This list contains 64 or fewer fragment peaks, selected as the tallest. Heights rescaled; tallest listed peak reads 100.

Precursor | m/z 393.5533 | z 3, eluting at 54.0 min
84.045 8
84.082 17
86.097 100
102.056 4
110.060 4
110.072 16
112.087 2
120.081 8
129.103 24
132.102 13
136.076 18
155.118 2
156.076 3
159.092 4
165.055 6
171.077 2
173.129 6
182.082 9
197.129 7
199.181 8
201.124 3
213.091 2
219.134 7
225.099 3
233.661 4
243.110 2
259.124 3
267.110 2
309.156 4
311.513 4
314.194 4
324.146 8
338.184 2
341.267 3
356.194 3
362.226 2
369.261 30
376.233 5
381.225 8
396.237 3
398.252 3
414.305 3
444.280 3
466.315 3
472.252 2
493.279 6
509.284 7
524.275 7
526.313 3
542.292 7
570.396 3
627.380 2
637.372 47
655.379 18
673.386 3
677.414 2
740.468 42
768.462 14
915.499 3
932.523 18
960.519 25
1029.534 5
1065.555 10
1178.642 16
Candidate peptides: {"(pyro)-QLRQKWHSL": "confident"}
Chemical formula: C54H83N17O13 | Monoisotopic mass: 1177.6356 Da | Bonds covered: 5 of 8 | Taxon: Homo sapiens | Order not shown by the fragments: Q1-R3, K5-W6
Ions assigned:
  84.045 a_1+
  84.082 K-NH3 immonium
  86.097 L/I immonium
  110.072 H immonium
  112.087 R-NH3 immonium
  132.102 y_1+
  159.092 W immonium
  197.129 a_2+
  201.124 y_2-H2O+
  219.134 y_2+
  225.099 internal HS
  324.146 internal WH
  338.184 y_3-H2O+
  356.194 y_3+
  381.225 b_3+
  398.252 internal LRQ
  472.252 b_7-NH3++
  509.284 b_4+
  524.275 b_8++
  932.523 a_7+
  960.519 b_7+
  1029.534 b_8-H2O+
  1178.642 parent+

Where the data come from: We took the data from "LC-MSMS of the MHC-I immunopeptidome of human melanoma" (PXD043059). In terms of species, the sample is from Homo sapiens. Sample conditions: extract: MHC class I immunoprecipitated peptides. Keep in mind that nobody digested this sample with a protease before measuring it. Tandem mass spectra were obtained on orbitrap.